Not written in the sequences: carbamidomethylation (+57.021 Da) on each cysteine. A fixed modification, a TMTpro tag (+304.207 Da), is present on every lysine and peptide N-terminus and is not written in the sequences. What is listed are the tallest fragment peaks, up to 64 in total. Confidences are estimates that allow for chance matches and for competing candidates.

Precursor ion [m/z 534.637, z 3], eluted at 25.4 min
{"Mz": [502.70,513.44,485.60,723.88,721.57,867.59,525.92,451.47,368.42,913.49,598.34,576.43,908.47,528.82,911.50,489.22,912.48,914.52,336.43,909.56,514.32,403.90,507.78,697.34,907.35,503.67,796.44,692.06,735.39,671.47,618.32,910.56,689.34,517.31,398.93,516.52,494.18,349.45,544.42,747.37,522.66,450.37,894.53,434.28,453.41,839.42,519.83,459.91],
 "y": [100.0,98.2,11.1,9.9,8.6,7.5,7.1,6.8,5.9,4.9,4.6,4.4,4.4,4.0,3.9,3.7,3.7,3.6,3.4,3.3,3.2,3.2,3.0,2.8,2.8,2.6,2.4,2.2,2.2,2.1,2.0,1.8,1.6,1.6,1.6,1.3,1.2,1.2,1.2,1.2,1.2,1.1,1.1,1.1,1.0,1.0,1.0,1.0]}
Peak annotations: 451.47 = y1 | 598.34 = y2 | 735.39 = y3 | 403.90 = y4++ | 697.34 = b3 | 796.44 = b4 | 867.59 = b5 | 502.70 = b6++ | 576.43 = b7++
Leading candidate: TYQVAHM(+15.99)K, probability 0.99
Mods: oxidation on M7
Molecular formula: C59[13C]14H118N14[15N]4O19S
Theoretical neutral mass: 1600.8892 Da
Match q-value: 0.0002
From protein: Multidrug resistance-associated protein 1 (ABCC1, P33527)
Location: 489-496
Observed mass: 1600.889 Da

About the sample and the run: The sample was taken from Homo sapiens. Sample conditions: material: cultured cells; health: pancreatic ductal adenocarcinoma (KRAS mutant); extract: total peptides (global proteome); multiplexed conditions: SCH772984 1 uM vs vehicle (DMSO), 1 h and 24 h; fraction: 8. The enzyme used for digestion was trypsin. MS/MS on Orbitrap Fusion Lumos, fragmentation by CID. Fragment tolerance: 0.5 m/z.